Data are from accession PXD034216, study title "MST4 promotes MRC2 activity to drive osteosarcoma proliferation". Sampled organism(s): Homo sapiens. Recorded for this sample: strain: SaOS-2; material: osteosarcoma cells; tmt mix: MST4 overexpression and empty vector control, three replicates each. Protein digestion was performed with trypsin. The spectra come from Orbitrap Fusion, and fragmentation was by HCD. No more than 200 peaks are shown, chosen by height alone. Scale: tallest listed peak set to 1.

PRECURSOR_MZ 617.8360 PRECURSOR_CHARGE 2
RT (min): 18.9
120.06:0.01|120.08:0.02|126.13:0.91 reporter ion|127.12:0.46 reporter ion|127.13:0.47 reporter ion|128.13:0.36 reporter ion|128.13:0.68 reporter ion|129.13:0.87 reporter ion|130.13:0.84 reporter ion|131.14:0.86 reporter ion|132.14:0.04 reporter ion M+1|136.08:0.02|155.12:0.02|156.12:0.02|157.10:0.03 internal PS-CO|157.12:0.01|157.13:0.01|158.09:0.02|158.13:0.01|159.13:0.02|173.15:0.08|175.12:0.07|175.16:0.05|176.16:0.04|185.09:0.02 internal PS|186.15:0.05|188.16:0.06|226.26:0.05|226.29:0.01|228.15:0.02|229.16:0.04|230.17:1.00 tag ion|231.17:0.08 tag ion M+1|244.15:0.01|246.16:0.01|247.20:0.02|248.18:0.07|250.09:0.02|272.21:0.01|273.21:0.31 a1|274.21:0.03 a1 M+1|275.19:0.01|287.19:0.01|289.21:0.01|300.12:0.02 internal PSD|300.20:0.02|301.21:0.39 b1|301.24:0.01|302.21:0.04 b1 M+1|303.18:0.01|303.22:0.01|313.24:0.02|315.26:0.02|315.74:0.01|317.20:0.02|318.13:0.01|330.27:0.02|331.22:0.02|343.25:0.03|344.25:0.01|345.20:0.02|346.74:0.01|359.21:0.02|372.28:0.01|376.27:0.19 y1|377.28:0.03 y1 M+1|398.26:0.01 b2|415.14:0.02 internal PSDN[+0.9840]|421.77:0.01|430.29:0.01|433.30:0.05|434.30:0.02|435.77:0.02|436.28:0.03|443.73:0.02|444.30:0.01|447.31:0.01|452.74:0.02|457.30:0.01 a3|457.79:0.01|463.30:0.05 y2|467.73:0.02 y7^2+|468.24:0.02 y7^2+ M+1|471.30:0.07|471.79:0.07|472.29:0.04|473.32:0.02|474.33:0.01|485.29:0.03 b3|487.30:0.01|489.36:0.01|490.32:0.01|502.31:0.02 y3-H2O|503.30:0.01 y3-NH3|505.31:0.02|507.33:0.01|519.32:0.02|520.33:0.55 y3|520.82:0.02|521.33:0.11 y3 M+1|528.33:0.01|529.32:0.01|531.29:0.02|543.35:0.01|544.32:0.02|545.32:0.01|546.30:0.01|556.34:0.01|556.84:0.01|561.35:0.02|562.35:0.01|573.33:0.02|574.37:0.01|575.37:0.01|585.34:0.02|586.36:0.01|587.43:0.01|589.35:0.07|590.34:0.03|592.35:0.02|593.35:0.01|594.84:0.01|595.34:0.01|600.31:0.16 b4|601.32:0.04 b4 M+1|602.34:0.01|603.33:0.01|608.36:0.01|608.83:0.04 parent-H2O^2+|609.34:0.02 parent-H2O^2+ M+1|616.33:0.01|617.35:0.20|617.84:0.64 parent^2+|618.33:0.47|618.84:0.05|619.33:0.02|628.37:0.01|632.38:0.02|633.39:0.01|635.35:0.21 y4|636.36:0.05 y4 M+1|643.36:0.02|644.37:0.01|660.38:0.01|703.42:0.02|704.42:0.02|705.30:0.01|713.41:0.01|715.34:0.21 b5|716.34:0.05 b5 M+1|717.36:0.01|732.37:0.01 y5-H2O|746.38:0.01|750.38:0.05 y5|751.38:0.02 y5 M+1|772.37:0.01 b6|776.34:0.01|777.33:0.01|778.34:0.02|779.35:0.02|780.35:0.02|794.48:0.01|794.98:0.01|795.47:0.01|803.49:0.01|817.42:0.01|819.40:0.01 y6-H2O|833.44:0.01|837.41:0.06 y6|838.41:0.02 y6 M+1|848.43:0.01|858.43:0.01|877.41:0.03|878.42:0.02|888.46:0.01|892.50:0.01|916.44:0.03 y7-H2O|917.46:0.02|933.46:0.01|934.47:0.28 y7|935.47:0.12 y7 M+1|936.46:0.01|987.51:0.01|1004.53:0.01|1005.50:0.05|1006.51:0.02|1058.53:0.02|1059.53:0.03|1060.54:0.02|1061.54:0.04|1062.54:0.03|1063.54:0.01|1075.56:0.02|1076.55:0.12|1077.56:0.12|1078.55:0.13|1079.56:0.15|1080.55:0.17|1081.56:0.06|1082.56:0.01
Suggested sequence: [+229.1629]-APSDN[+0.9840]GSK[+229.1629]
Match confidence: near certain, 99%
Molecular formula: C46[13C]8H89N11[15N]2O19
Theoretical neutral mass: 1233.6607 Da
Bonds covered: 7 of 7
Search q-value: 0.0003
Protein's organism: Homo sapiens
Stretches of unproven order: none